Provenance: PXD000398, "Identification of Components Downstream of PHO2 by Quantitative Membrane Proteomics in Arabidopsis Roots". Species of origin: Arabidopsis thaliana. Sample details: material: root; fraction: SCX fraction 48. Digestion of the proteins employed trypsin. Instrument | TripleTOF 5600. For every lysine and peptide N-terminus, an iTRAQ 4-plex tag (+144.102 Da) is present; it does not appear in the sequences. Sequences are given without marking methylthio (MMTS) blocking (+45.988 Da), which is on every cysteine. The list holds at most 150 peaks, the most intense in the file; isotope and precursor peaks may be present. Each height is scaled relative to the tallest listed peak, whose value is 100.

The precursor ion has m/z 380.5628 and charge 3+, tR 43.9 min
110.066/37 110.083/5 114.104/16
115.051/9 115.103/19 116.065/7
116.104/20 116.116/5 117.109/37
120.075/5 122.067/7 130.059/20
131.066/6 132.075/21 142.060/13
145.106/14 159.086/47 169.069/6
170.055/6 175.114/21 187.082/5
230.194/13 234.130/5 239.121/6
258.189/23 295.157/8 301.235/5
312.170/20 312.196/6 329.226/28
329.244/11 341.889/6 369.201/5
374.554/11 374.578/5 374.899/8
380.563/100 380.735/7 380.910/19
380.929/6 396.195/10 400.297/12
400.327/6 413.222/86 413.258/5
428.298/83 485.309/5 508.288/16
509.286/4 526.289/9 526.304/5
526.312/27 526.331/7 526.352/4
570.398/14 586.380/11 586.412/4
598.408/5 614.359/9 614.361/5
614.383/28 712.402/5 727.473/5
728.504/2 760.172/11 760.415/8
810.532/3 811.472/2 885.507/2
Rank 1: IAVWLTHR
How sure: 95%
Modified residues: only the fixed ones
Formula: C51[13C]3H86N15[15N]O11
Calculated monoisotopic mass: 1138.6733 Da
Intensity explained: 44%
Cleavages seen: 5 of 7
Precursor neutral mass: 1138.667 Da
Residues the ladder does not order: T6-R8
Peak labels: y(3) at 413.222, y(4) at 526.312, y(5) at 712.402, y(6) at 811.472, b(1) at 258.189, b(2) at 329.226, b(3) at 428.298, b(4) at 614.383, b(5) at 727.473, y(2)-NH3 at 295.157, y(3)-NH3 at 396.195, a(1) at 230.194, a(2) at 301.235, a(3) at 400.297, p-H2O 3+ at 374.554, tag reporter at 114.104, tag reporter at 115.103, tag reporter at 116.104, tag reporter at 116.116, tag reporter at 117.109